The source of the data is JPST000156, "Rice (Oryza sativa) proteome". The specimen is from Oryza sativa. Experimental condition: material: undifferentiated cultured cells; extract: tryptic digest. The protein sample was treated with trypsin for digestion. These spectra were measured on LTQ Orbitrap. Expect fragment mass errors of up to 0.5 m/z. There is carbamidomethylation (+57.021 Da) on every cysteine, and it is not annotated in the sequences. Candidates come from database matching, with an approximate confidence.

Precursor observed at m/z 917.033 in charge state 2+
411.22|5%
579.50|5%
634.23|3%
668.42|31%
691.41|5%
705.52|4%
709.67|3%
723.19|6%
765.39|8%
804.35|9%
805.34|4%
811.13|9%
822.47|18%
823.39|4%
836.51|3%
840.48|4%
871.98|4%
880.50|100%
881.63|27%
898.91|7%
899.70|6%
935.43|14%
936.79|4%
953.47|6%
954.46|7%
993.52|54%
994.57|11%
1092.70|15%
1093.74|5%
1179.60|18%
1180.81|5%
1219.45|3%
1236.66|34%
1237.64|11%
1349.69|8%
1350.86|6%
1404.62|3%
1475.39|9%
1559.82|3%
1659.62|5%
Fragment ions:
411.22 y3 +HVR
668.42 y6 +GTV
880.50 y8 +PD
993.52 y9 +L
1092.70 y10 +V
1179.60 y11 +S
1236.66 y12 +G
1349.69 y13 +L
811.13 y16++ +GTL
840.48 b9
953.47 b10 +L
1559.82 b16
765.39 y7-H2O
579.50 b6-H2O
822.47 b9-H2O
935.43 b10-H2O
1404.62 b15-H2O
823.39 b9-H2O iso1
881.63 y8 iso1
994.57 y9 iso1
1093.74 y10 iso1
1237.64 y12 iso1
1350.86 y13 iso1
Proposed peptides:
1. VIGTLLGSVLPDGTVHVR (prob. 99%)
Mods: none
Monoisotopic mass: 1832.0520 Da
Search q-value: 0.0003
Protein: Eukaryotic translation initiation factor 3 subunit F (Os05g0104800, A0A0P0WH82)
Protein's organism: Oryza sativa
Order taken from the database: V1-I2, G3-L5, P11-D12, G13-V15, V17-R18